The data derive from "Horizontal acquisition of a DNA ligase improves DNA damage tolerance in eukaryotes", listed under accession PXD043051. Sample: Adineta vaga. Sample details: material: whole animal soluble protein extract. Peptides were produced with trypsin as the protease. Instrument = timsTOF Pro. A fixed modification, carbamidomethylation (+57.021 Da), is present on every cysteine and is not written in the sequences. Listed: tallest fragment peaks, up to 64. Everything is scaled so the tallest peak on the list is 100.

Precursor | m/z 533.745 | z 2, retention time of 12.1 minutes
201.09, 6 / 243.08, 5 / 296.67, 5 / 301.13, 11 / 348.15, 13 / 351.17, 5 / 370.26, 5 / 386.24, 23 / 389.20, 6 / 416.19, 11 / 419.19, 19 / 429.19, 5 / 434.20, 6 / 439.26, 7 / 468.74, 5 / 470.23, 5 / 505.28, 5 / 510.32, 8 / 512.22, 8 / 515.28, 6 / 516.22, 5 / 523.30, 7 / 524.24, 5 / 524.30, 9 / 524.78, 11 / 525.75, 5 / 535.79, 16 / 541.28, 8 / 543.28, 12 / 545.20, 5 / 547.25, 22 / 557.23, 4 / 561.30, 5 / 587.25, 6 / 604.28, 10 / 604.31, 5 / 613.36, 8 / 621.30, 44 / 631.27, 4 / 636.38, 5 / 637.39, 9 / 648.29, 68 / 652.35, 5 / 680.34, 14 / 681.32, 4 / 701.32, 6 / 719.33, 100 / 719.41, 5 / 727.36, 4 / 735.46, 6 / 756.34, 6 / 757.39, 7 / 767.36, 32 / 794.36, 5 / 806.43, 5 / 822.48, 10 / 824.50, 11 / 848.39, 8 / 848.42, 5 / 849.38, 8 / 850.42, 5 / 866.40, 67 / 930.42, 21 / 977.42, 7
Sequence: AEFATQEDR
Match confidence: almost certain
Alternative assignments: nothing close
PTMs: none
Molecular formula: C44H67N13O18
Monoisotopic mass: 1065.4727 Da
Cleavages seen: 5 of 8
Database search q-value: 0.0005
Precursor neutral mass: 1065.475 Da
Annotation: 348.15 b3+; 351.17 y6-H2O++; 419.19 b4+; 547.25 y4+; 631.27 b6-NH3+; 648.29 b6+; 701.32 y6-H2O+; 719.33 y6+; 848.39 y7-H2O+; 849.38 y7-NH3+; 866.40 y7+; 977.42 y8-H2O+